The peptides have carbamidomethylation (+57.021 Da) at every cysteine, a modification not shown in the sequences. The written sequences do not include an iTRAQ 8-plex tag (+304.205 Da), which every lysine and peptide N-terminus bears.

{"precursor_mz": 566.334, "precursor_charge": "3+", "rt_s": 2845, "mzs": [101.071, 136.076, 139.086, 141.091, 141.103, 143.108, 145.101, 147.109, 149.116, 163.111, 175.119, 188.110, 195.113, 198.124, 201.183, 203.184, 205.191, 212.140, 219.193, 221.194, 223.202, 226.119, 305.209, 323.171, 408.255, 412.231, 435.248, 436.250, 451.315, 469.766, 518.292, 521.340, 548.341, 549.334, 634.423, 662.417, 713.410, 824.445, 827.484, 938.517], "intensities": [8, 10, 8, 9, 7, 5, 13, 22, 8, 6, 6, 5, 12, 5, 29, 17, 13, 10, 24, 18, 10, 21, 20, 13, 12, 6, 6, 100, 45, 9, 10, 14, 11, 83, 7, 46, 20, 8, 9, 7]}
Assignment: MILPPQFDK (0.99)
Modifications: only the fixed ones
Molecular formula: C65[13C]14H129N17[15N]2O19S
Matched intensity: 65%
Cleavages seen: 6 of 8
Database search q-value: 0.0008
Protein's organism: Capra hircus
Order not shown by the fragments: P5-Q6, F7-D8
Peak identities: 436.250 b1, 549.334 b2, 662.417 b3, 451.315 y1, 226.119 int. PQ, 305.209 cleaved tag, 713.410 y3, 521.340 a2, 323.171 int. PPQ, 195.113 int. PP, 408.255 a1, 518.292 y6^2+, 469.766 y5^2+, 824.445 y4-NH3, 101.071 Q immonium, 938.517 y5, 634.423 a3, 412.231 y4-H2O^2+, 198.124 int. PQ-CO

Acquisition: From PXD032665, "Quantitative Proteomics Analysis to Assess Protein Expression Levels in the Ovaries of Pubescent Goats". Origin (species): Capra hircus. The protein sample was treated with trypsin for digestion. Analysis was carried out on Q Exactive HF.